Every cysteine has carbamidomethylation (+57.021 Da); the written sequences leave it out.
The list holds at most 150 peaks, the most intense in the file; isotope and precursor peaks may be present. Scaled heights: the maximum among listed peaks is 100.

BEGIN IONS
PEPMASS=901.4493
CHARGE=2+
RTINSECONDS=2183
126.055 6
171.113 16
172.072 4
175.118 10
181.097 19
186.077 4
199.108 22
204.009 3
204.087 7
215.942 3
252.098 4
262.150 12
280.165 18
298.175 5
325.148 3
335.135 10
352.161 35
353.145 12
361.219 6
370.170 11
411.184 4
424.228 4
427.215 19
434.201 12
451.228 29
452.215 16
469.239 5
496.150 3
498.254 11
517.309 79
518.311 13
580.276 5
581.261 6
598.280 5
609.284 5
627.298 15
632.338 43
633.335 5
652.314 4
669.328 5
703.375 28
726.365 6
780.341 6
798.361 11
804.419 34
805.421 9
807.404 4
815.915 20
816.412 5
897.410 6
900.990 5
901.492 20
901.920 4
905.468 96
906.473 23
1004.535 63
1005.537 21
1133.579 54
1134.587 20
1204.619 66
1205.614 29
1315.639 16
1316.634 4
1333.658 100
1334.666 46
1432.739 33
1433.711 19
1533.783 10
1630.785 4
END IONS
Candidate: GNPTVEAEVTTAN(deam)GVVSR
Probability: 99%
Formula: C74H124N22O30
Mass error: -0.7 ppm
Explained intensity: 88%
Bonds covered: 15 of 17
Order not shown by the fragments: G1-N2, G14-V15
Ions assigned: PT-CO internal (171.113); b2 (172.072); y1 (175.118); PT-H2O internal (181.097); PT internal (199.108); b3-NH3 (252.098); y2 (262.150); PTV-H2O internal (280.165); PTV internal (298.175); b4-H2O (352.161); b4-NH3 (353.145); y3 (361.219); b4 (370.170); b5-H2O (451.228); b5-NH3 (452.215); b5 (469.239); PTVEA internal (498.254); y5 (517.309); y5 iso1 (518.311); b6-H2O (580.276); b6-NH3 (581.261); b6 (598.280); PTVEAE internal (627.298); y6 (632.338); y6 iso1 (633.335); b7 (669.328); y7 (703.375); b8-H2O (780.341); b8 (798.361); y8 (804.419); y8 iso1 (805.421); y16-NH3 2+ (807.404); y16 2+ (815.915); y16 2+ iso1 (816.412); y9 (905.468); y9 iso1 (906.473); y10 (1004.535); y10 iso1 (1005.537); y11 (1133.579); y11 iso1 (1134.587); y12 (1204.619); y12 iso1 (1205.614); y13-H2O (1315.639); y13-H2O iso1 (1316.634); y13 (1333.658); y13 iso1 (1334.666); y14 (1432.739); y15 (1533.783)

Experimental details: The enzyme used for digestion was trypsin. The spectra were recorded on Q Exactive HF.